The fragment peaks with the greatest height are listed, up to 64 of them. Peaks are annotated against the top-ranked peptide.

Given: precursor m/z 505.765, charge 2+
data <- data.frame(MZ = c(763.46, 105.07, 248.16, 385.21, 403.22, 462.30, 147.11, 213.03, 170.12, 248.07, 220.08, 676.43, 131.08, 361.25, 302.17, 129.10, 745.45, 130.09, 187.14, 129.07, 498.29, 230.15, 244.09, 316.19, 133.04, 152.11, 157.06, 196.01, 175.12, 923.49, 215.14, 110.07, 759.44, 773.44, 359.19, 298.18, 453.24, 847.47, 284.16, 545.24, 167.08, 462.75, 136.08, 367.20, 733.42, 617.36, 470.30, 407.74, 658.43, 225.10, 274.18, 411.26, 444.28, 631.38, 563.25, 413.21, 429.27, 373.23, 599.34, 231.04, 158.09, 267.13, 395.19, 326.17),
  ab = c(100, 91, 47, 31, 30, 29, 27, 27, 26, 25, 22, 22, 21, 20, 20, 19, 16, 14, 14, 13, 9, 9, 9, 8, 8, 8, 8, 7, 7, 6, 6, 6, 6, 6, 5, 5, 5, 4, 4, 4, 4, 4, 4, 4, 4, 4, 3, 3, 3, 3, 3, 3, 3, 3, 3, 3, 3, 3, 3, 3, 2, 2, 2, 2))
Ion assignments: 147.11 y1 +K, 248.16 y2 +T, 361.25 y3 +I, 676.43 y5 +K[hydroxyisobutyryl]T, 763.46 y6 +S, 923.49 y7 +C[Carbamidomethyl], 248.07 b2 +SC[Carbamidomethyl], 129.10 y1-H2O, 130.09 y1-NH3, 230.15 y2-H2O, 444.28 y4-H2O, 745.45 y6-H2O, 373.23 y6-H2O 2+, 453.24 y7-H2O 2+, 220.08 a2, 187.14 internal TI-CO, 215.14 internal TI, 274.18 internal SK[hydroxyisobutyryl]-CO, 284.16 internal SK[hydroxyisobutyryl]-H2O, 298.18 internal K[hydroxyisobutyryl]T-H2O, 302.17 internal SK[hydroxyisobutyryl], 316.19 internal K[hydroxyisobutyryl]T, 385.21 internal SK[hydroxyisobutyryl]T-H2O, 403.22 internal SK[hydroxyisobutyryl]T, 411.26 internal K[hydroxyisobutyryl]TI-H2O, 429.27 internal K[hydroxyisobutyryl]TI, 563.25 internal C[Carbamidomethyl]SK[hydroxyisobutyryl]T, 133.04 imm. C(cam)
Best hit: SC[Carbamidomethyl]SK[hydroxyisobutyryl]TITK, probable, 90%
Mods: carbamidomethylation on C2 and hydroxyisobutyrylation on K4

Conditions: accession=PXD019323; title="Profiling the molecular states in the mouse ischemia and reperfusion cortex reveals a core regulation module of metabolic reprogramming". Species of origin: Mus musculus. The study examines how lactate accumulating during the ischemia stage of ischemic stroke affects brain injury through protein lysine lactylation. Label-free proteome and lactylproteome profiling compared mouse ischemic cortex from sham mice, mice after 6 h ischemia, and mice after 1.5 h ischemia plus 24 h reperfusion, with three replicates per group. Proteins were subjected to digestion with trypsin. Acquisition details: instrument Q Exactive Plus, fragmentation HCD.